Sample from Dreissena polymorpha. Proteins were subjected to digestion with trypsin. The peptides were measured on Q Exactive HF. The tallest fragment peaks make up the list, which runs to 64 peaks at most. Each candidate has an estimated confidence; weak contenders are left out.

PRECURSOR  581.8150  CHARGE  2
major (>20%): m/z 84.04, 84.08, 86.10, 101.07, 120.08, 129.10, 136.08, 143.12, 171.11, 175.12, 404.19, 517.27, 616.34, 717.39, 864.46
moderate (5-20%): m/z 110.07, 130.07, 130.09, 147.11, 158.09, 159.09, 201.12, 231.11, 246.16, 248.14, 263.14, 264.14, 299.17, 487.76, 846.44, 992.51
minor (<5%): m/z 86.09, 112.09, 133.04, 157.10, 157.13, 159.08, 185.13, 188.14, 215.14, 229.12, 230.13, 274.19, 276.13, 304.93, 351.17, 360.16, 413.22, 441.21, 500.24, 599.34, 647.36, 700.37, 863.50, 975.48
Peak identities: {"84.04": "imm. Q-NH3", "86.10": "imm. L/I", "101.07": "imm. Q", "112.09": "imm. R-NH3", "120.08": "imm. F", "143.12": "a2", "158.09": "y1-NH3", "171.11": "b2", "175.12": "y1", "201.12": "internal-TV", "299.17": "b3", "404.19": "y3", "487.76": "y8-H2O 2+", "500.24": "y4-NH3", "517.27": "y4", "616.34": "y5", "700.37": "y6-NH3", "717.39": "y6", "846.44": "y7-H2O", "864.46": "y7", "975.48": "y8-NH3", "992.51": "y8"}
Proposed sequence: GLQFTVLNDR (confident, 99%)
Modifications: none | Elemental formula: C51H83N15O16 | Share of listed intensity explained: 73% | Bond coverage: 7 of 9 | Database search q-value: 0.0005 | Protein match: alpha-mannosidase (DPMN_035724, A0A9D4M9P2) | Species: Dreissena polymorpha | Residues whose order the peaks leave open: G1-L2, N8-D9